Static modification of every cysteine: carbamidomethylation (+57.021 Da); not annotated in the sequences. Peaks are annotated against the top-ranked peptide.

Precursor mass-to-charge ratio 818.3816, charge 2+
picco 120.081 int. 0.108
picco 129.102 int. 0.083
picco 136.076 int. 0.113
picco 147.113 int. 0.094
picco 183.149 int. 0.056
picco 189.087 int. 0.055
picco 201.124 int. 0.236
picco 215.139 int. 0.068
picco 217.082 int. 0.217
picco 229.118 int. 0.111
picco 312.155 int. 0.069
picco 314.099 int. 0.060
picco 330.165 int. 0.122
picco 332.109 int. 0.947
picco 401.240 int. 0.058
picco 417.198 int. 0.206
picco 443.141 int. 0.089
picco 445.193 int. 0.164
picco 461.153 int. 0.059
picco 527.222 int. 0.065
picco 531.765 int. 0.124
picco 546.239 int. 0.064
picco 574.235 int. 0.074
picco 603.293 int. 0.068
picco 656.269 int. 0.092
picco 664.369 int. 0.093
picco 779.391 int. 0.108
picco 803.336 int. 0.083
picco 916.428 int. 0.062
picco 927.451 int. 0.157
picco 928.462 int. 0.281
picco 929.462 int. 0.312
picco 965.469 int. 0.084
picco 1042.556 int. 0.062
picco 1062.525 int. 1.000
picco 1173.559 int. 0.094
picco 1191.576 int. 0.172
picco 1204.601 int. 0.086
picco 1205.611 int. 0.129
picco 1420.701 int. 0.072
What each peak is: 147.11 y1, 664.37 y5, 779.39 y6, 965.47 y7, 1062.53 y8, 531.77 y8^2, 1191.58 y9, 217.08 b2, 332.11 b3, 445.19 b4, 574.24 b5, 129.10 y1-18, 1173.56 y9-18, 314.10 b3-18, 189.09 a2, 417.20 a4, 546.24 a5, 201.12 int(DI-28), 229.12 int(DI), 527.22 int(PWDQ), 656.27 int(PWDQE), 803.34 int(PWDQEF), 120.08 imm(F)
Rank 1: TDDIEPWDQEFLK (prob. 99%)
Calculated mass: 1634.7464 Da
Mass error: +1.4 ppm
Bonds covered: 8 of 12
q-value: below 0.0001
Order not shown by the fragments: T1-D2, Q9-L12

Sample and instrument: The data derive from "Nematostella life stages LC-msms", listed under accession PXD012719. The biological source of the sample is Nematostella vectensis. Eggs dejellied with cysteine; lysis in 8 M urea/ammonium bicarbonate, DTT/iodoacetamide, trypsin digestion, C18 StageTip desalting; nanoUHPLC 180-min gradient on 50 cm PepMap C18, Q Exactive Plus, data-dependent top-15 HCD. Digested with trypsin. Fragmentation = HCD.